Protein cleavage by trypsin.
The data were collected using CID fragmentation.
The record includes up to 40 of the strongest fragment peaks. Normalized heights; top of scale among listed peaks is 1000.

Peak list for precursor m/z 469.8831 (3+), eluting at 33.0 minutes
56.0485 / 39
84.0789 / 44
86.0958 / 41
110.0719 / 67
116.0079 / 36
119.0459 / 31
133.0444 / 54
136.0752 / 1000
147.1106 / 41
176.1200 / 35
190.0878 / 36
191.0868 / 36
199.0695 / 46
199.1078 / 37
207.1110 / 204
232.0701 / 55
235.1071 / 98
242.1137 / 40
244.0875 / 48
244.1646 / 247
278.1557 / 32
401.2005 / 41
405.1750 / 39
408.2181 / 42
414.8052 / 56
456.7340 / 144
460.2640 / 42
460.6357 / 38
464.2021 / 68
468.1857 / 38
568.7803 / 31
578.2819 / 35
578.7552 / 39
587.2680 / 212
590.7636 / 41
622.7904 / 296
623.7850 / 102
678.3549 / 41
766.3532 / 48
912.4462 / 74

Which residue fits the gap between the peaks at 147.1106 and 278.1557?
Measured gap 131.0451 versus residue mass 131.0405: a match to methionine (M).

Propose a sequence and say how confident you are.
{"YAC(cam)TPHETLGMK": "confident"}

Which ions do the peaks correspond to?
86.10 imm L/I | 110.07 imm H | 133.04 imm C(cam) | 136.08 imm Y | 147.11 y(1)+ | 199.11 int. TP | 207.11 a(2)+ | 235.11 b(2)+ | 278.16 y(2)+ | 401.20 int. ETLG | 456.73 y(8)++ | 464.20 prec-NH3+++ | 578.76 y(10)-NH3++ | 587.27 y(10)++ | 622.79 y(11)++ | 678.35 y(6)+ | 912.45 y(8)+

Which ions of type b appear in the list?
b2.

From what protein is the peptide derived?
Halocyanin (hcp5, I3R6L9), residues 286 to 297.

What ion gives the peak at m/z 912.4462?
m/z 912.4462 is due to y(8)+, that is, the last 8 residues (PHETLGMK), charge 1+.